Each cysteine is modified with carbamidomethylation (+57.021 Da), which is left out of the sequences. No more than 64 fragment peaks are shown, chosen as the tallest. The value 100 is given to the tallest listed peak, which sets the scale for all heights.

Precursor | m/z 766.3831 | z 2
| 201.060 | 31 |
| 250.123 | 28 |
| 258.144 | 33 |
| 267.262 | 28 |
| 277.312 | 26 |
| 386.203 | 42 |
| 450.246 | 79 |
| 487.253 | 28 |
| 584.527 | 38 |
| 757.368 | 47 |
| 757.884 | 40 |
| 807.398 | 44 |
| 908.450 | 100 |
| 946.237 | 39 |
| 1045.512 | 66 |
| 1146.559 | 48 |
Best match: K(lac)GQTHTLEDFQR, probability 75%; alternatively something else, probability 25%
Neutral mass: 1530.752 Da
Labelled peaks: 450.25 (y3); 807.40 (y6); 908.45 (y7); 1045.51 (y8); 1146.56 (y9); 258.14 (b2); 386.20 (b3); 487.25 (b4); 757.37 (p-H2O^2)

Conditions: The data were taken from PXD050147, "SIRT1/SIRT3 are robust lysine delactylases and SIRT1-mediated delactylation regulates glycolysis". The sample was prepared from Homo sapiens. Conditions of this sample: strain: HepG2; material: cells; health: hepatoblastoma; genotype: SIRT1 knockout; extract: lysine lactylation peptide enrichment (pan anti-Kla). Protease: trypsin. The spectra come from Q Exactive HF, and fragmentation was by HCD.